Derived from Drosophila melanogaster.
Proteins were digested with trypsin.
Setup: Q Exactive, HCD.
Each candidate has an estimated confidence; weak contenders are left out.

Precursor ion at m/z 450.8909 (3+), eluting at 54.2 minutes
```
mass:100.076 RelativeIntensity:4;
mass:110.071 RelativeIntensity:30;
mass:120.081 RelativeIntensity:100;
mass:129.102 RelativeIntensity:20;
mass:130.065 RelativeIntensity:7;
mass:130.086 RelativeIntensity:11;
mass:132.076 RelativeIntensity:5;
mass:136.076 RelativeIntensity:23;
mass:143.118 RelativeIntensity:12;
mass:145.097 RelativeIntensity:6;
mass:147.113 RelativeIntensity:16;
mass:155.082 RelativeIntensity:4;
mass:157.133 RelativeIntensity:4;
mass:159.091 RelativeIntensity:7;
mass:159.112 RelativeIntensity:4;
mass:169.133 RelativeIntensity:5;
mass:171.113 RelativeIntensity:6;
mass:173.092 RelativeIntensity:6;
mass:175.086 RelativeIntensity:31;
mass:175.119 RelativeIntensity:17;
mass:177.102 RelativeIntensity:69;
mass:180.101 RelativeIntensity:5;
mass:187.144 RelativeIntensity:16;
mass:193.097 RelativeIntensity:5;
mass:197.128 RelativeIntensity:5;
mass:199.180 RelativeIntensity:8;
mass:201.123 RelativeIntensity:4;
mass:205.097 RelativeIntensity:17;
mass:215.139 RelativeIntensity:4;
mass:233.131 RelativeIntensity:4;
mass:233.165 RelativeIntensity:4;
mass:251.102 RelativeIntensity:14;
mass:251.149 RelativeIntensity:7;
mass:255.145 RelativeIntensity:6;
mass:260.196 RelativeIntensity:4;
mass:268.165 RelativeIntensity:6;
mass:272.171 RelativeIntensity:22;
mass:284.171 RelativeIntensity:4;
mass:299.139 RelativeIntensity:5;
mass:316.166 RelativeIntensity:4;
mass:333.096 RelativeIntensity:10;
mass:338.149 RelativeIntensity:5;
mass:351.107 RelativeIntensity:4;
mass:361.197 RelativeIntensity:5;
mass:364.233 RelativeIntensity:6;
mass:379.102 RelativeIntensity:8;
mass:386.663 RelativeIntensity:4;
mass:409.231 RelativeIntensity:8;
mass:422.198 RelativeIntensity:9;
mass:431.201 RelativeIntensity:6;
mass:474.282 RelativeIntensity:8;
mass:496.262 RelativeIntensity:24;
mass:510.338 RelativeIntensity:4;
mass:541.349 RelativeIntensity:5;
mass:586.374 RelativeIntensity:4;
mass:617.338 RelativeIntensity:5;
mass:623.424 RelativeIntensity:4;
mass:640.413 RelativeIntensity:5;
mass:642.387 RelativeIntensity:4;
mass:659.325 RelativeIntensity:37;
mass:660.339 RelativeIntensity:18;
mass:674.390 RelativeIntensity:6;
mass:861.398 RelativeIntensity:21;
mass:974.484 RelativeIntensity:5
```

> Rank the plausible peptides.
GFATLW(ox)YSHPR (probable, 90%)

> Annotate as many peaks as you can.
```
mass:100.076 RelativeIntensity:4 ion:unknown;
mass:110.071 RelativeIntensity:30 ion:Imm-H;
mass:120.081 RelativeIntensity:100 ion:Imm-F;
mass:129.102 RelativeIntensity:20 ion:unknown;
mass:130.065 RelativeIntensity:7 ion:unknown;
mass:130.086 RelativeIntensity:11 ion:unknown;
mass:132.076 RelativeIntensity:5 ion:unknown;
mass:136.076 RelativeIntensity:23 ion:Imm-Y;
mass:143.118 RelativeIntensity:12 ion:unknown;
mass:145.097 RelativeIntensity:6 ion:internal AT-CO;
mass:147.113 RelativeIntensity:16 ion:unknown;
mass:155.082 RelativeIntensity:4 ion:internal AT-H2O;
mass:157.133 RelativeIntensity:4 ion:unknown;
mass:159.091 RelativeIntensity:7 ion:Imm-W;
mass:159.112 RelativeIntensity:4 ion:unknown;
mass:169.133 RelativeIntensity:5 ion:unknown;
mass:171.113 RelativeIntensity:6 ion:unknown;
mass:173.092 RelativeIntensity:6 ion:internal AT;
mass:175.086 RelativeIntensity:31 ion:unknown;
mass:175.119 RelativeIntensity:17 ion:y1;
mass:177.102 RelativeIntensity:69 ion:a2;
mass:180.101 RelativeIntensity:5 ion:unknown;
mass:187.144 RelativeIntensity:16 ion:internal TL-CO;
mass:193.097 RelativeIntensity:5 ion:unknown;
mass:197.128 RelativeIntensity:5 ion:internal TL-H2O;
mass:199.180 RelativeIntensity:8 ion:unknown;
mass:201.123 RelativeIntensity:4 ion:unknown;
mass:205.097 RelativeIntensity:17 ion:b2;
mass:215.139 RelativeIntensity:4 ion:internal TL;
mass:233.131 RelativeIntensity:4 ion:unknown;
mass:233.165 RelativeIntensity:4 ion:unknown;
mass:251.102 RelativeIntensity:14 ion:internal YS;
mass:251.149 RelativeIntensity:7 ion:unknown;
mass:255.145 RelativeIntensity:6 ion:y2-NH3;
mass:260.196 RelativeIntensity:4 ion:unknown;
mass:268.165 RelativeIntensity:6 ion:unknown;
mass:272.171 RelativeIntensity:22 ion:y2;
mass:284.171 RelativeIntensity:4 ion:unknown;
mass:299.139 RelativeIntensity:5 ion:unknown;
mass:316.166 RelativeIntensity:4 ion:internal LW(ox);
mass:333.096 RelativeIntensity:10 ion:unknown;
mass:338.149 RelativeIntensity:5 ion:unknown;
mass:351.107 RelativeIntensity:4 ion:unknown;
mass:361.197 RelativeIntensity:5 ion:unknown;
mass:364.233 RelativeIntensity:6 ion:unknown;
mass:379.102 RelativeIntensity:8 ion:unknown;
mass:386.663 RelativeIntensity:4 ion:unknown;
mass:409.231 RelativeIntensity:8 ion:y3;
mass:422.198 RelativeIntensity:9 ion:y6-H2O^2;
mass:431.201 RelativeIntensity:6 ion:y6^2;
mass:474.282 RelativeIntensity:8 ion:unknown;
mass:496.262 RelativeIntensity:24 ion:y4;
mass:510.338 RelativeIntensity:4 ion:unknown;
mass:541.349 RelativeIntensity:5 ion:unknown;
mass:586.374 RelativeIntensity:4 ion:unknown;
mass:617.338 RelativeIntensity:5 ion:unknown;
mass:623.424 RelativeIntensity:4 ion:unknown;
mass:640.413 RelativeIntensity:5 ion:unknown;
mass:642.387 RelativeIntensity:4 ion:unknown;
mass:659.325 RelativeIntensity:37 ion:y5;
mass:660.339 RelativeIntensity:18 ion:unknown;
mass:674.390 RelativeIntensity:6 ion:unknown;
mass:861.398 RelativeIntensity:21 ion:y6;
mass:974.484 RelativeIntensity:5 ion:y7
```

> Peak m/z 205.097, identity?
You are looking at b2 at m/z 205.097, which corresponds to the first 2 residues (GF), charge 1+.

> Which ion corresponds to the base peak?
What appears at m/z 120.081 is Imm-F, namely the immonium ion of phenylalanine.